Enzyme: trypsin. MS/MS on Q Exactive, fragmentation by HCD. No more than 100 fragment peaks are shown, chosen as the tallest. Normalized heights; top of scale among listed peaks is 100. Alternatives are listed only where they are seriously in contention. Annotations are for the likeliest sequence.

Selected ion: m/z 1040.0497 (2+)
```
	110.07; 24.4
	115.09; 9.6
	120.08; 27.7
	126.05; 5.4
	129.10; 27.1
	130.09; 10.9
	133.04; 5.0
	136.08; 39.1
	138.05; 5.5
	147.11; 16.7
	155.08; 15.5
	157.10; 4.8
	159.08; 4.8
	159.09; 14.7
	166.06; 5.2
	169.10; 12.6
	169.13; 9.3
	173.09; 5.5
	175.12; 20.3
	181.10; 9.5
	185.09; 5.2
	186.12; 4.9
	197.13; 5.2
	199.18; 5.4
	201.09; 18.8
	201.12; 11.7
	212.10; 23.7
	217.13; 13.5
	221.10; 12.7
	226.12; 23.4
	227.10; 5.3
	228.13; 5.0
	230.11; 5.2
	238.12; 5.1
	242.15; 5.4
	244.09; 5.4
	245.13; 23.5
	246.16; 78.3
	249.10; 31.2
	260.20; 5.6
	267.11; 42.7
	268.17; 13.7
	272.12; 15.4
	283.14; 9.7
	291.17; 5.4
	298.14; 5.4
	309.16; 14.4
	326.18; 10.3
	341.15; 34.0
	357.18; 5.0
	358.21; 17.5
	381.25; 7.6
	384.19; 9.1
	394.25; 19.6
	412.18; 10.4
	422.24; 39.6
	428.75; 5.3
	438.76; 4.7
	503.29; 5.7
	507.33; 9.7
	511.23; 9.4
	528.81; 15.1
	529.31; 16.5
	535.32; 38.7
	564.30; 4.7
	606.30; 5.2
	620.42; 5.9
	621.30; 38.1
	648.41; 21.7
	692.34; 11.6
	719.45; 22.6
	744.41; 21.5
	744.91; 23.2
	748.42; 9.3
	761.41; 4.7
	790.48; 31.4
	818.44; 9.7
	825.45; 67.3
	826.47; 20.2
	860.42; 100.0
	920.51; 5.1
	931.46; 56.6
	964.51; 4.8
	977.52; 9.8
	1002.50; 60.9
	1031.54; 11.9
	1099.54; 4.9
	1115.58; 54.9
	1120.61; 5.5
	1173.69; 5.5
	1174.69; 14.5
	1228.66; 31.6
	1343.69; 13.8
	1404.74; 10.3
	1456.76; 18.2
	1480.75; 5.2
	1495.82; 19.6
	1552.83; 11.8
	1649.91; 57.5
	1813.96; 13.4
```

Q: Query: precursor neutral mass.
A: 2078.085 Da, where the mass equals 2 times (m/z − 1.00728).

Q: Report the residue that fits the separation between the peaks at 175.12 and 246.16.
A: Measured gap 71.04 versus residue mass 71.04: a match to alanine (A).

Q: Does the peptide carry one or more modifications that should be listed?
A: No, none to report.

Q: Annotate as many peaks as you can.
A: 175.12 (y_1) | 246.16 (y_2) | 621.30 (y_5) | 692.34 (y_6) | 860.42 (y_8) | 931.46 (y_9) | 1002.50 (y_10) | 1115.58 (y_11) | 1228.66 (y_12) | 1495.82 (y_15) | 748.42 (y_15(2+)) | 1649.91 (y_17) | 825.45 (y_17(2+)) | 201.09 (b_2) | 272.12 (b_3) | 964.51 (b_11) | 341.15 (b_4-H2O) | 412.18 (b_5-H2O) | 173.09 (a_2) | 1031.54 (parent-NH3(2+)) | 155.08 (int. PG) | 159.08 (int. AS) | 169.10 (int. AP) | 212.10 (int. GPG) | 226.12 (int. APG) | 230.11 (int. ASA) | 268.17 (int. PGL) | 309.16 (int. PGPG) | 422.24 (int. PGPGL) | 535.32 (int. PGPGLL) | 136.08 (imm Y)

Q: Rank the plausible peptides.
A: AEASAPGPGLLLAAPAAPYDAR
Confidence: 0.99

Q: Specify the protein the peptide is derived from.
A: Chromobox protein homolog 6 (CBX6, O95503), residues 250 to 271.